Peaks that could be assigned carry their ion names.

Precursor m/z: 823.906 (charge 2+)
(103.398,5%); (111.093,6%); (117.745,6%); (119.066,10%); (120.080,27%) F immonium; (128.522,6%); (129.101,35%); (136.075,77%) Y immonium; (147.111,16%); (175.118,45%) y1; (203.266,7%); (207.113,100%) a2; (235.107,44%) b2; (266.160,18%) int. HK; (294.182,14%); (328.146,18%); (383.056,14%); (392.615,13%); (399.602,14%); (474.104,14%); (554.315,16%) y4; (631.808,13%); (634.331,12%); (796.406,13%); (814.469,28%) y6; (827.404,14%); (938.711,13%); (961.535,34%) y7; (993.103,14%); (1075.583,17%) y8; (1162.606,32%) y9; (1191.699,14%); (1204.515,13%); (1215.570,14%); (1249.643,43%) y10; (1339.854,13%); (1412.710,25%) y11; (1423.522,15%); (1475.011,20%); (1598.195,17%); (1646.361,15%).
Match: SFYSSNFFLNHKR (confident, 99%)
Chemical formula: C77H107N21O20 | Explained intensity: 58% | Backbone bonds with an ion: 8 of 12

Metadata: Sample conditions: run type: standard. The technique used to fragment the peptides was HCD. The peptides are synthetic standards.